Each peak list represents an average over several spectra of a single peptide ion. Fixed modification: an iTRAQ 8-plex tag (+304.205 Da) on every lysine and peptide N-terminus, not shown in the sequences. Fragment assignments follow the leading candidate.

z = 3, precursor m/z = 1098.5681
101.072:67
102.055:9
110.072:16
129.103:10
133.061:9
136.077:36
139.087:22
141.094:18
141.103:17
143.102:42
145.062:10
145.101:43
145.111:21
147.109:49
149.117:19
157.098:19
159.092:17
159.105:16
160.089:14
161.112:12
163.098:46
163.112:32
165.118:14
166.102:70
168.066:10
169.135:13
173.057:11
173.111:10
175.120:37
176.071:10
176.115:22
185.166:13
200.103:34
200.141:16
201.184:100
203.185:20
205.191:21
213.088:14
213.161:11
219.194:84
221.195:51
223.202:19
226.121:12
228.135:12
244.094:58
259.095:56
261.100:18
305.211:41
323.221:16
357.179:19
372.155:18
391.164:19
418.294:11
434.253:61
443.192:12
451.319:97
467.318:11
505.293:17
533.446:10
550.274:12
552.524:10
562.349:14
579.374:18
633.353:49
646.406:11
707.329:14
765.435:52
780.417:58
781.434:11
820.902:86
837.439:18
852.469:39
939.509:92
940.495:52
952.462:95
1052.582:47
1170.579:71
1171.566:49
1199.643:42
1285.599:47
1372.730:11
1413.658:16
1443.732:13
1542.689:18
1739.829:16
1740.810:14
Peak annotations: 451.319 y1, 579.374 y2, 765.435 y4, 852.469 y5, 939.509 y6, 1052.582 y7, 1199.643 y8, 434.253 b1, 505.293 b2, 633.353 b3, 780.417 b4, 837.439 b5, 952.462 b6, 1170.579 b8, 562.349 y2-NH3, 357.179 int IDQ, 391.164 int DQF, 101.072 imm. Q, 102.055 imm. E, 305.211 whole tag, 1171.566 b8 13C
First choice: EAQFGDFANGAQVVIDQFISSGEQK (0.99)
Share of listed intensity explained: 38%; Bonds covered: 14 of 24; From protein: 2-oxoglutarate dehydrogenase E1 component (sucA, P0AFG3); Species: Escherichia coli; Stretches of unproven order: F7-A8, N9-Q17, G22-E23

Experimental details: The sample was taken from Escherichia coli. Fragmentation used: HCD.